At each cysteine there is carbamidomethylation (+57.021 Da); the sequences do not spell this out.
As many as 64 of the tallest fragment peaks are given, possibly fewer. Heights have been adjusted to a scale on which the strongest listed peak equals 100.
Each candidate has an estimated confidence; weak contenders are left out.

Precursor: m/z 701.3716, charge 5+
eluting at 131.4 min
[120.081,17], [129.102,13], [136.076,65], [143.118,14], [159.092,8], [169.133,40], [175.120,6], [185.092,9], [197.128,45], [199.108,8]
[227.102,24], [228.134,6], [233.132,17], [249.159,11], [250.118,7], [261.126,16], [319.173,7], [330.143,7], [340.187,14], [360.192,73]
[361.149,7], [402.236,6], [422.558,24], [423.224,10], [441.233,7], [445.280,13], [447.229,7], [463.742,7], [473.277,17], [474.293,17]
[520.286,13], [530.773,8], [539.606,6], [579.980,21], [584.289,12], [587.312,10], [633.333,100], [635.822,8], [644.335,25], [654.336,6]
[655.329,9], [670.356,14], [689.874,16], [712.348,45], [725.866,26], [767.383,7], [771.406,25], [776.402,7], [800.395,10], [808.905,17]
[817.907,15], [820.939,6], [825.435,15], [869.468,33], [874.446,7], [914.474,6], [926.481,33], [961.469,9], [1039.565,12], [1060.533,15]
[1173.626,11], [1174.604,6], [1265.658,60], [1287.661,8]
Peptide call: M[Oxidation]LVQDKTEVLNYTTIPVYLPEITIGAHQGSR (firm)
PTMs: oxidation on M1
Elemental formula: C156H252N40O49S
Precursor mass error: +1.1 ppm
Bonds covered: 21 of 30
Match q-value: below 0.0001
Species: Mus musculus
Fragment ions:
mz,ion
136.076,imm. Y
175.120,y1
197.128,b2-CH4SO
199.108,internal PE-CO
227.102,internal PE
228.134,internal VQ
233.132,a2
261.126,b2
319.173,y3
340.187,internal LPE
360.192,b3
422.558,y12+++
441.233,internal PEIT
447.229,y4
463.742,y9++
473.277,internal IPVY
520.286,y10++
530.773,b9++
579.980,y16+++
584.289,y5
587.312,b10++
633.333,y12++
635.822,b11-NH3++
644.335,b11++
655.329,y6
689.874,y13++
712.348,y7
725.866,b12++
767.383,b13-H2O++
771.406,y14++
817.907,b14-H2O++
820.939,y15++
825.435,y8
869.468,y16++
874.446,b15-H2O++
926.481,y9
961.469,b8
1039.565,y10
1060.533,b9
1173.626,b10
1265.658,y12
1287.661,b11

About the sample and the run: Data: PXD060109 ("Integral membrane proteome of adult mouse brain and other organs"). Material from Mus musculus was analysed. Conditions of this sample: genotype: wild type; material: heart; extract: integral membrane fraction (carbonate-extracted); time: adult. The digestion used trypsin.